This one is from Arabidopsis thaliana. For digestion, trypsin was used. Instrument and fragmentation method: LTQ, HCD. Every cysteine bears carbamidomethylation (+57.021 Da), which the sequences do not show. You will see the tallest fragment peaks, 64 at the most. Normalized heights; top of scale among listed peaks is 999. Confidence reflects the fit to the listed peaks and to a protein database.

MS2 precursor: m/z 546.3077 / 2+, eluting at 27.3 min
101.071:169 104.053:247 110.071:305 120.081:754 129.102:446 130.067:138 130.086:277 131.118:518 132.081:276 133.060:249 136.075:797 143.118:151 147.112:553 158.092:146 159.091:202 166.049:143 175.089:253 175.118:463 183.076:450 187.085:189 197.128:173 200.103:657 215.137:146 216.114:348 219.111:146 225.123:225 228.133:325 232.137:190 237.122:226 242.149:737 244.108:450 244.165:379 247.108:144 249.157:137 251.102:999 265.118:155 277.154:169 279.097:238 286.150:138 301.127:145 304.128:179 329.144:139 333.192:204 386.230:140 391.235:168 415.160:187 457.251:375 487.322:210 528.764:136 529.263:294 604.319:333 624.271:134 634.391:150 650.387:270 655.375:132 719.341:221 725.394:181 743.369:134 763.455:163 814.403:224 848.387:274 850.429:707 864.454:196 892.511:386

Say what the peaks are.
147.11	y(1)
487.32	y(4)
244.17	y(4)++
650.39	y(5)
892.51	y(7)
200.10	b(2)
329.14	b(3)
129.10	y(1)-H2O
130.09	y(1)-NH3
183.08	b(2)-NH3
101.07	Q immonium
136.08	Y immonium

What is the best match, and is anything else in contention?
AQELYLQVK
Confidence in the match: secure, 98%

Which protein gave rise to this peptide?
Phytyl ester synthase 2, chloroplastic (PES2, Q9LW26), residues 650 to 658; it is shared, with other genes numbering 4.

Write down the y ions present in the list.
y1, y4, y5 and y7.